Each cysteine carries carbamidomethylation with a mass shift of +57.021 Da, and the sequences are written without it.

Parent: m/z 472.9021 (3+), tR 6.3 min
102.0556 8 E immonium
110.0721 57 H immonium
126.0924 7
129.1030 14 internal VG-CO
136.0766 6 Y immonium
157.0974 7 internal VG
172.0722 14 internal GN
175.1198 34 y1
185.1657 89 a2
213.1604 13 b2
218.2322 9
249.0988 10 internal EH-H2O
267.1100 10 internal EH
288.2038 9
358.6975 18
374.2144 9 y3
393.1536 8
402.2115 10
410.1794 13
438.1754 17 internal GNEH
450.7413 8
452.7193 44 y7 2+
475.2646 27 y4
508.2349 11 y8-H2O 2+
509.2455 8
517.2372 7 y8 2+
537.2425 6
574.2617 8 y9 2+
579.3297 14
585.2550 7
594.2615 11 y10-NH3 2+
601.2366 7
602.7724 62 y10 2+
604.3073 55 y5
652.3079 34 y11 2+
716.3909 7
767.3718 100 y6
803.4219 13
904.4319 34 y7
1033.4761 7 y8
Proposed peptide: IVGNEHYETAQR
Estimated confidence: confident
Alternatives: n/a
Modified residues: none
Formula: C60H93N19O21
Calculated monoisotopic mass: 1415.6793 Da
Mass error: +3.6 ppm
Share of listed intensity explained: 83%

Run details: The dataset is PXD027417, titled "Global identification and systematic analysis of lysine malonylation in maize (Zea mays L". The sample was sourced from Zea mays. Sample conditions: strain: Qingnong-11; material: young leaves; time: four-leaf stage; setting: greenhouse, 25 °C; extract: anti-malonyllysine antibody enrichment of tryptic peptides. Proteolysis: trypsin. Spectra from Q Exactive Plus, fragmentation method HCD.